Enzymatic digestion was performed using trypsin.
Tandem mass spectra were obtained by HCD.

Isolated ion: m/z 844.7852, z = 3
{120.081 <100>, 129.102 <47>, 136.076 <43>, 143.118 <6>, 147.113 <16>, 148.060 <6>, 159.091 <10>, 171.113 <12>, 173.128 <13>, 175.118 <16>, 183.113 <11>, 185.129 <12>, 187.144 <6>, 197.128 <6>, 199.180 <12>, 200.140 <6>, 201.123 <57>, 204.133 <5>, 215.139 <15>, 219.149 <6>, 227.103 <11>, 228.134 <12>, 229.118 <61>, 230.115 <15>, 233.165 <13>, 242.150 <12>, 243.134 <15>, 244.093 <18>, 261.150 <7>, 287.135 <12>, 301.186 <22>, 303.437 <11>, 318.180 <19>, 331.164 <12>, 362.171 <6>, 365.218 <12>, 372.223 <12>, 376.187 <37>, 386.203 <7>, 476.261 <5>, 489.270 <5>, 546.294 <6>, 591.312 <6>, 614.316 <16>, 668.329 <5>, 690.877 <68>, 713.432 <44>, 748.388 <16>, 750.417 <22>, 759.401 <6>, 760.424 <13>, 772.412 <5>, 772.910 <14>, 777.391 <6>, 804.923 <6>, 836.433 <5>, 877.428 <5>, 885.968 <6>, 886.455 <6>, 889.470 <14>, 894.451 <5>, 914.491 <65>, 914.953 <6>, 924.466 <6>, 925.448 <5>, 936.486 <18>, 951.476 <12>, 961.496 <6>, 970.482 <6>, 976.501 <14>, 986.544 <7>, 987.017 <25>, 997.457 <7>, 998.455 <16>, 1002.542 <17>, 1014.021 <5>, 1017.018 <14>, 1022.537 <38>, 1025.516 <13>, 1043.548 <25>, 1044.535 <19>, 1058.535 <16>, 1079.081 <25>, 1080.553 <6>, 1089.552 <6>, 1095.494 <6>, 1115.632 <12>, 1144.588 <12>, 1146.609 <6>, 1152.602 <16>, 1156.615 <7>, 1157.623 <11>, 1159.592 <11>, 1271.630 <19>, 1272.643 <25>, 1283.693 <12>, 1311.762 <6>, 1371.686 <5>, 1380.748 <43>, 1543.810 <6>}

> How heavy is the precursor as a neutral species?
Evaluating 3 × (m/z − 1.00728) gives 2531.334 Da.

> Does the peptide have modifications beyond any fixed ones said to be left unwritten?
None.

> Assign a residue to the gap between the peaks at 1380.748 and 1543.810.
A residue mass of 163.063, that of tyrosine (Y), matches the observed gap of 163.062.

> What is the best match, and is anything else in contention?
DLFLATTQVYPPKTEDPVQLTR (99%)

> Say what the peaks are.
120.081 immonium F; 690.877 y12++; 229.118 b2; 201.123 a2; 713.432 y6; 136.076 immonium Y; 1380.748 y12; 1022.537 y18++; 376.187 b3; 987.017 y17++; 1079.081 y19++; 936.486 y16++; 1152.602 b10; 175.118 y1; 1058.535 y9; 230.115 internal-TQ; 215.139 internal-LT; 242.150 internal-QL; 185.129 internal-LA; 372.223 y3-NH3; 1283.693 y11; 228.134 internal-QV; 197.128 internal-PV; 187.144 internal-LT-CO; 1543.810 y13; 200.140 internal-QV-CO; 885.968 y15++; 772.412 y13++; 1014.021 y18-NH3++; 489.270 b4